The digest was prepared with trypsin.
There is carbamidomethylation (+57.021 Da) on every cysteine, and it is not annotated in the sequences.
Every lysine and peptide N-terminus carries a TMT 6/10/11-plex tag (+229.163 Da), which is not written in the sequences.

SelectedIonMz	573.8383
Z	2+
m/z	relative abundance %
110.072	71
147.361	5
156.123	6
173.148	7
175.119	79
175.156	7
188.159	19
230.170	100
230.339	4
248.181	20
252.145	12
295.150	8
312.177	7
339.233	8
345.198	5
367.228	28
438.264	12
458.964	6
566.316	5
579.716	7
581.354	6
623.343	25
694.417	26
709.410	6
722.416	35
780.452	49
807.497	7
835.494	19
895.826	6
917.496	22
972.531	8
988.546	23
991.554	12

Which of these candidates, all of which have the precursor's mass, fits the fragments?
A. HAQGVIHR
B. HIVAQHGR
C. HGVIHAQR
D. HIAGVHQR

A, which is HAQGVIHR.

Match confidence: 99%
Explained peaks: 110.072 is immonium H, 175.119 is y1, 230.170 is tag ion, 295.150 is y2-NH3, 312.177 is y2, 339.233 is a1, 367.228 is b1, 438.264 is b2, 566.316 is b3, 581.354 is y5, 623.343 is b4, 694.417 is a5, 709.410 is y6, 722.416 is b5, 780.452 is y7, 807.497 is a6, 835.494 is b6